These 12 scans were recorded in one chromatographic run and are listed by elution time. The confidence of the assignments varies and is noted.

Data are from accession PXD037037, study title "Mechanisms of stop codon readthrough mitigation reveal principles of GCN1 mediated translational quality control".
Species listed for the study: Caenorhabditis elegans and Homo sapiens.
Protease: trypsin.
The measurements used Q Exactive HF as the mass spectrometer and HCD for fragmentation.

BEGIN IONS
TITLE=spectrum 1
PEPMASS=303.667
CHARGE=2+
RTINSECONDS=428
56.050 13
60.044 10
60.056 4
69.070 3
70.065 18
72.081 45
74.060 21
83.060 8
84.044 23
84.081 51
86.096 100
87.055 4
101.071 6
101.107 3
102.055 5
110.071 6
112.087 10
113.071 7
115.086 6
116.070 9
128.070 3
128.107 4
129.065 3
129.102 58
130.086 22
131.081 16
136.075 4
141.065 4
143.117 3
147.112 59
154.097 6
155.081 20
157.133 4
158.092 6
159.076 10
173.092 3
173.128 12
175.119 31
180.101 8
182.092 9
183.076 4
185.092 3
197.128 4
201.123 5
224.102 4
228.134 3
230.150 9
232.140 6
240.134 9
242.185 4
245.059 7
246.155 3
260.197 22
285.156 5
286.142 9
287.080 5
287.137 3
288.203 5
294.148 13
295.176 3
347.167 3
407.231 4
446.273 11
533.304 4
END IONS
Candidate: no confident match

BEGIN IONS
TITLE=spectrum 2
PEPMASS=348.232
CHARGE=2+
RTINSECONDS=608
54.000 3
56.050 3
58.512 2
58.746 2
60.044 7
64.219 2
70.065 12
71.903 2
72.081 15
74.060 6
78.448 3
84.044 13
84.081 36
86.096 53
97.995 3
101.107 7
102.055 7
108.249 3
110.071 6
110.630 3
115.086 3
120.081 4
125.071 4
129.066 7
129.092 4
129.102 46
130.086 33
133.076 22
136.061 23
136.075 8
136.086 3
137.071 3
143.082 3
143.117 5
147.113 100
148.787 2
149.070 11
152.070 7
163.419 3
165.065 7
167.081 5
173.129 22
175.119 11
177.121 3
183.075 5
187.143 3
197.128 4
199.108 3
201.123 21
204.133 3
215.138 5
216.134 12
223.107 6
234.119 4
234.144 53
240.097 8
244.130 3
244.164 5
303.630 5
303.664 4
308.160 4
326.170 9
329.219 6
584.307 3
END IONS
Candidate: none found

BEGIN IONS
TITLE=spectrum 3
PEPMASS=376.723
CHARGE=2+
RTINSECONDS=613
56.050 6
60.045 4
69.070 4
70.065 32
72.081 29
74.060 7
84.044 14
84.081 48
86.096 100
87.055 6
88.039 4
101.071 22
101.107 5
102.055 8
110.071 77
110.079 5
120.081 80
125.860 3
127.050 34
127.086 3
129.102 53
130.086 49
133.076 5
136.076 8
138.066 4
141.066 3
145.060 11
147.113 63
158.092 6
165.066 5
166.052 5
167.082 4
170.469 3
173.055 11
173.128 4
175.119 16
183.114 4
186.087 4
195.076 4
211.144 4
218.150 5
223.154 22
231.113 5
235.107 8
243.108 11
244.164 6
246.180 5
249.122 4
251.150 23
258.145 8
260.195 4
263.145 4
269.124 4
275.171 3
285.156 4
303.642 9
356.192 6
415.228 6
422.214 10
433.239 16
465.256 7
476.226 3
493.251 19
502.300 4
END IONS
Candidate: not identified

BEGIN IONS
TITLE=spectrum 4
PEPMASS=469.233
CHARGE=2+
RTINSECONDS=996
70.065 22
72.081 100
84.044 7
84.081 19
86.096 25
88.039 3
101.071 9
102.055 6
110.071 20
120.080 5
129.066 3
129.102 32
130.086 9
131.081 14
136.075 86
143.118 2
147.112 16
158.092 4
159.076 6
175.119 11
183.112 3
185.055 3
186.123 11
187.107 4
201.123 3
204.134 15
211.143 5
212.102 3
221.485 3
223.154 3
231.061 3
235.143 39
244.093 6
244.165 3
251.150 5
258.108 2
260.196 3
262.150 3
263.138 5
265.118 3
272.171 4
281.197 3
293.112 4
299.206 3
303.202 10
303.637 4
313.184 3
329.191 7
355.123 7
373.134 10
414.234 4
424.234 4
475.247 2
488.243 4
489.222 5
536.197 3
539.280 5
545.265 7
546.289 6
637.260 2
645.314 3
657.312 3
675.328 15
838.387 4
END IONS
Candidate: VYEELER [uncertain, 60%]
Marked peaks:
y1 +R: 175.119
y4 +ELE: 546.289
y5 +E: 675.328
y6 +Y: 838.387
b2 +VY: 263.138
y1-17: 158.092
y5-18: 657.312
a2: 235.143
internal YE-28: 265.118
internal YE: 293.112
Imm-V: 72.081
Imm-E-18: 84.044
Imm-L/I: 86.096
Imm-E: 102.055
Imm-Y: 136.075

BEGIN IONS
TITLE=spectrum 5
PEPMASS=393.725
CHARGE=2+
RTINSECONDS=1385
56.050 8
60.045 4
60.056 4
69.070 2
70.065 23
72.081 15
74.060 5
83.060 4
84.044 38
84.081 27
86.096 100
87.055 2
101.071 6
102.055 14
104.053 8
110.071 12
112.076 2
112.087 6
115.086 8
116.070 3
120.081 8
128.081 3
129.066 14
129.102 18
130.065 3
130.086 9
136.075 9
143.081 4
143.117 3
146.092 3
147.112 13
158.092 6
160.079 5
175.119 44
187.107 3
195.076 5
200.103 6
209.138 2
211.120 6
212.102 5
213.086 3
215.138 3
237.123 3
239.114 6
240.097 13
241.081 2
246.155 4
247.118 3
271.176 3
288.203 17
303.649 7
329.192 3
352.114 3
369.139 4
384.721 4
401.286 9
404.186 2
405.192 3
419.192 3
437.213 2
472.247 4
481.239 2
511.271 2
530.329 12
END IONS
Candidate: GAQELIR [uncertain, 40%] / GAQELLR [uncertain, 40%]
The I/L forms fit the peaks equally well.
Marked peaks, assuming the first:
y1 +R: 175.119
y2 +I: 288.203
y3 +L: 401.286
y4 +E: 530.329
b2 +GA: 129.066
y1-17: 158.092
y2-17: 271.176
b3-18: 239.114
b3-17: 240.097
b4-17: 369.139
b5-18: 481.239
a2: 101.071
prec-18^2: 384.721
internal AQ: 200.103
Imm-E-18: 84.044
Imm-L/I: 86.096
Imm-E: 102.055
Imm-R-17: 112.087

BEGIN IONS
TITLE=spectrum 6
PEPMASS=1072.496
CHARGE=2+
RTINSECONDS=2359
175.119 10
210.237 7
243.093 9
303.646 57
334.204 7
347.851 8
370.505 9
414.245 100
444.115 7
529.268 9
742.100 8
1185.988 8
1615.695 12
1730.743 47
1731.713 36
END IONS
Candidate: unassigned

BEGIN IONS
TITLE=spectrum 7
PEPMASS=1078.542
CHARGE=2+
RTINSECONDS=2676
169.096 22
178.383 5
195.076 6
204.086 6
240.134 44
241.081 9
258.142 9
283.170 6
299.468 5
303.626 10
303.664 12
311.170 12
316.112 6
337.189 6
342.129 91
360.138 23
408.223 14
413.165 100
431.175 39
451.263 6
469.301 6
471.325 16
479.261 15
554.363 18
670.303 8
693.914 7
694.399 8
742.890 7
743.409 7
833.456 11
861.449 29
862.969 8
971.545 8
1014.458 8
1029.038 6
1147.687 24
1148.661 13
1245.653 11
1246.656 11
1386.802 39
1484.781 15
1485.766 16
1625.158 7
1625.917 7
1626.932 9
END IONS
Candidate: unknown

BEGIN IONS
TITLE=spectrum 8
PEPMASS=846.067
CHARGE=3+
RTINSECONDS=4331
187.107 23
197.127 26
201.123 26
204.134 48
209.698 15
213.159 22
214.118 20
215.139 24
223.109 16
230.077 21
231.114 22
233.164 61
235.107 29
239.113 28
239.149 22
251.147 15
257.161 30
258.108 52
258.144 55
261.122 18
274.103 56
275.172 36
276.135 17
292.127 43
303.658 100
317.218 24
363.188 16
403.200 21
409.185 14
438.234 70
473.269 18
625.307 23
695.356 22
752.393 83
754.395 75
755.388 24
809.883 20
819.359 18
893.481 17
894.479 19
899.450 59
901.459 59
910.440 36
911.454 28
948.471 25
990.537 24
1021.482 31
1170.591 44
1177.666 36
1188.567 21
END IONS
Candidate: no peptide assigned

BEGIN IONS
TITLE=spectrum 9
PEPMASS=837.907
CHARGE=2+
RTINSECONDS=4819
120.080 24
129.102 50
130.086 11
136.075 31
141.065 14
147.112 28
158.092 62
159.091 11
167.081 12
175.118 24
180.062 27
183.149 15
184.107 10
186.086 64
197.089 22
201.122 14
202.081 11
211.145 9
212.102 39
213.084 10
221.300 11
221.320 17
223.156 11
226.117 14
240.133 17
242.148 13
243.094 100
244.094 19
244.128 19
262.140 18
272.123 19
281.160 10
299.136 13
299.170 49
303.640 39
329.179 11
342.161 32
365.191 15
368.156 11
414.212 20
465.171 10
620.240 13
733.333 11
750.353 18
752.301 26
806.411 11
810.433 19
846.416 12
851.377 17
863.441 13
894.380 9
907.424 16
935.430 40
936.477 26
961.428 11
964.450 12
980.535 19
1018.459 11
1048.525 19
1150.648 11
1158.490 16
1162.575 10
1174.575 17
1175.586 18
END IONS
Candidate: none found

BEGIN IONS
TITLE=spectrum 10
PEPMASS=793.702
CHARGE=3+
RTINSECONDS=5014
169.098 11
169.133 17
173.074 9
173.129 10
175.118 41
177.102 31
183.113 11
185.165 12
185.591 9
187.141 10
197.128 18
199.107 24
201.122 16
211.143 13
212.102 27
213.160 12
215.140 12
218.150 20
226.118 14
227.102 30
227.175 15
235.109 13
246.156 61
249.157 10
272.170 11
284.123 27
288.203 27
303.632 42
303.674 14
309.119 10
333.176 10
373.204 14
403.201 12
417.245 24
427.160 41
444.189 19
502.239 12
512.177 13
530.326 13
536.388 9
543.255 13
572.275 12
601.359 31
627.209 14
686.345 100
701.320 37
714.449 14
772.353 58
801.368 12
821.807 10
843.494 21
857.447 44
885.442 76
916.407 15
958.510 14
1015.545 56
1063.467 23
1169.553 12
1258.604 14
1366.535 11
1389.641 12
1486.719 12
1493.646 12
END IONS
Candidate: none found

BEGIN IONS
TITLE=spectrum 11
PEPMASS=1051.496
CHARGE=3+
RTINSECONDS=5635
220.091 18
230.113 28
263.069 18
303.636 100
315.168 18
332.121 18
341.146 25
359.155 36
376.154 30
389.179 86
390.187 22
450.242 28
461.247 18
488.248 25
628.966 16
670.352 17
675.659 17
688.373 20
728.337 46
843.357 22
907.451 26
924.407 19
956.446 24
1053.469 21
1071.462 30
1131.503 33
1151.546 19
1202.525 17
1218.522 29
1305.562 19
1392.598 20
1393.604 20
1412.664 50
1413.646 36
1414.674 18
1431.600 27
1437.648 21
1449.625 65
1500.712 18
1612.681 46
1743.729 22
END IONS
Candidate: unknown
Several fragments fit a peptide of similar m/z: SAAEMYGSSFDLDYDFQR/2 at m/z 1051.44, with b3 230.113, b4 359.155, y3 450.242, y5 728.337, y6 843.357, y7 956.446, y11 1392.598, y12 1449.625, y13 1612.681, y14 1743.729

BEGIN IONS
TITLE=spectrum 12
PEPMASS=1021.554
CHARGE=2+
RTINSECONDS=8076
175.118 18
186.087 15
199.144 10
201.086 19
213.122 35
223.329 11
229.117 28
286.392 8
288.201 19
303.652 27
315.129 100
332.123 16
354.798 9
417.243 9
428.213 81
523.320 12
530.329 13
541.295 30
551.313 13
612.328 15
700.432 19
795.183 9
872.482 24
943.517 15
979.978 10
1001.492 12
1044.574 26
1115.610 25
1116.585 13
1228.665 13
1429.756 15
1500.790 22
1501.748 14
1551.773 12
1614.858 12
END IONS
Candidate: no reliable match